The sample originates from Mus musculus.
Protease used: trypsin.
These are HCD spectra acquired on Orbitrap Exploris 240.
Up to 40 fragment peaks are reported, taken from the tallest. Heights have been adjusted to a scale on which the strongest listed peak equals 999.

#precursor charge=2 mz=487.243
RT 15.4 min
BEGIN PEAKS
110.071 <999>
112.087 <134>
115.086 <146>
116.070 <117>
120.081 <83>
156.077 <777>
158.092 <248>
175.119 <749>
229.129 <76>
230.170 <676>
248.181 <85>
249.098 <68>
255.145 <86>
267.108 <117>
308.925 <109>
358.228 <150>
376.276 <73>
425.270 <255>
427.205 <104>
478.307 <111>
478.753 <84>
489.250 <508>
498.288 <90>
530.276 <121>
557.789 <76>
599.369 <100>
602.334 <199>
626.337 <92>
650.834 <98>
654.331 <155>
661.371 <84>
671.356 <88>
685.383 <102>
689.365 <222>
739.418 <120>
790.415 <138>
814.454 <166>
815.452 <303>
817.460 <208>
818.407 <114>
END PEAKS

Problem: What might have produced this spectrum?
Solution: [TMT6plex]-SGDISEH
Estimated confidence: near certain, 99%

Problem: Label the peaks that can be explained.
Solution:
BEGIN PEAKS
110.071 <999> imm. H
112.087 <134> n/a
115.086 <146> n/a
116.070 <117> n/a
120.081 <83> n/a
156.077 <777> y1
158.092 <248> n/a
175.119 <749> n/a
229.129 <76> n/a
230.170 <676> cleaved tag
248.181 <85> n/a
249.098 <68> n/a
255.145 <86> n/a
267.108 <117> y2-H2O
308.925 <109> n/a
358.228 <150> n/a
376.276 <73> n/a
425.270 <255> n/a
427.205 <104> n/a
478.307 <111> n/a
478.753 <84> n/a
489.250 <508> b3
498.288 <90> n/a
530.276 <121> n/a
557.789 <76> n/a
599.369 <100> n/a
602.334 <199> b4
626.337 <92> n/a
650.834 <98> n/a
654.331 <155> n/a
661.371 <84> a5
671.356 <88> b5-H2O
685.383 <102> n/a
689.365 <222> b5
739.418 <120> n/a
790.415 <138> a6
814.454 <166> n/a
815.452 <303> n/a
817.460 <208> n/a
818.407 <114> b6
END PEAKS

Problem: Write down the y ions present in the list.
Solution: y1.